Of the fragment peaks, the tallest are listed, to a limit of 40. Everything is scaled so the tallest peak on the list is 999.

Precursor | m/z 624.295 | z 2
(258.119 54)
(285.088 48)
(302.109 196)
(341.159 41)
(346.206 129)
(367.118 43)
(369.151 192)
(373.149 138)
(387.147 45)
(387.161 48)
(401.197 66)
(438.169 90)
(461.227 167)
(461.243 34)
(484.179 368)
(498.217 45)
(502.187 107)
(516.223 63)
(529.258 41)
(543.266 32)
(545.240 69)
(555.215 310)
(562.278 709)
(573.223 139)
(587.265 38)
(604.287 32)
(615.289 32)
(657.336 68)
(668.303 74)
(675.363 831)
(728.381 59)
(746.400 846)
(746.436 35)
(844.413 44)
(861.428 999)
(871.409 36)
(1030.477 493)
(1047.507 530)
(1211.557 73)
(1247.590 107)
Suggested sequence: EAWDALTDAQK 0.99
Calculated monoisotopic mass: 1246.5830 Da; Precursor neutral mass: 1246.575 Da
Annotated peaks:
346.206	y3
461.243	y4
562.278	y5
675.363	y6
746.400	y7
861.428	y8
1047.507	y9
387.161	b3
502.187	b4
573.223	b5
728.381	y7-H2O
844.413	y8-NH3
1030.477	y9-NH3
369.151	b3-H2O
484.179	b4-H2O
555.215	b5-H2O
668.303	b6-H2O
615.289	precursor-H2O^2
258.119	int(AW)
302.109	int(WD)
373.149	int(AWD)
401.197	int(DALT)

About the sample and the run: The protease used was trypsin.